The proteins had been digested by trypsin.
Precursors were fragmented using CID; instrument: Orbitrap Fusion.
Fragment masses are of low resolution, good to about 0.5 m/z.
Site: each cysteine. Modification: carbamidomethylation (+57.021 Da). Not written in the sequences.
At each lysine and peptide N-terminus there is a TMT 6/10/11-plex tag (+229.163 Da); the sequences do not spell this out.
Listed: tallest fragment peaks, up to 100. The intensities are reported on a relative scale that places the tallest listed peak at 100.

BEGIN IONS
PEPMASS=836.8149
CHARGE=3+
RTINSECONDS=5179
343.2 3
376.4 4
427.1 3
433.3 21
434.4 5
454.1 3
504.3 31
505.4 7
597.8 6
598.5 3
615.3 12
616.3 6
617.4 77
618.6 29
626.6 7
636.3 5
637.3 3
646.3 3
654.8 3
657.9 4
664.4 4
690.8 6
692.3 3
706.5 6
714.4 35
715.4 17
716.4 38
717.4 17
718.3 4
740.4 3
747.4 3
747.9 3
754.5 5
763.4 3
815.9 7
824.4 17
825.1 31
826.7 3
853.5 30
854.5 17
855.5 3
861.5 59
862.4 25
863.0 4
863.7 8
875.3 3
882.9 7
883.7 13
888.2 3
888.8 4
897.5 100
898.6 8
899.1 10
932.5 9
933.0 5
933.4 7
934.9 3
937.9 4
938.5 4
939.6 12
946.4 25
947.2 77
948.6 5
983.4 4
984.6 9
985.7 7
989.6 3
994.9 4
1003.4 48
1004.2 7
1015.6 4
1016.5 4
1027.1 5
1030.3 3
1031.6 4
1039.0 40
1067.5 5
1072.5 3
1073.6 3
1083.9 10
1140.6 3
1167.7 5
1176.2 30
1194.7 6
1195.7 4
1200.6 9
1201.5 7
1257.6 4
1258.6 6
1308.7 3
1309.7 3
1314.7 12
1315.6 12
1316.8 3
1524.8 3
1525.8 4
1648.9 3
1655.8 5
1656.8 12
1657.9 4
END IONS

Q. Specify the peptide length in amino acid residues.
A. The peptide is 21 residues long.

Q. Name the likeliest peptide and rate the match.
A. LNSAVFPGGQGGPLMHVIAGK [99%]

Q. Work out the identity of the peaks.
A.
376.4,y1 +K
433.3,y2 +G
504.3,y3 +A
617.4,y4 +I
716.4,y5 +V
853.5,y6 +H
984.6,y7 +M
1194.7,y9 +PL
597.8,y9²⁺
1308.7,y11 +GG
747.4,y13²⁺ +GQ
824.4,y15²⁺ +PG
1083.9,y20²⁺
343.2,b1 +L
615.3,b4 +NSA
714.4,b5 +V
861.5,b6 +F
1015.6,b8 +PG
1072.5,b9 +G
1200.6,b10 +Q
1257.6,b11 +G
1314.7,b12 +G
657.9,b12²⁺
706.5,b13²⁺ +P
1524.8,b14 +L
1655.8,b15 +M
897.5,b16²⁺ +H
946.4,b17²⁺ +V
1003.4,b18²⁺ +I
1039.0,b19²⁺ +A
434.4,y2 13C
505.4,y3 13C
616.3,b4 13C
618.6,y4 13C
715.4,b5 13C
717.4,y5 13C
854.5,y6 13C
862.4,b6 13C
985.7,y7 13C
1073.6,b9 13C
1195.7,y9 13C
1201.5,b10 13C
1309.7,y11 13C
1315.6,b12 13C

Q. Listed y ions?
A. y1, y2, y3, y4, y5, y6, y7, y9, y11, y13, y15 and y20.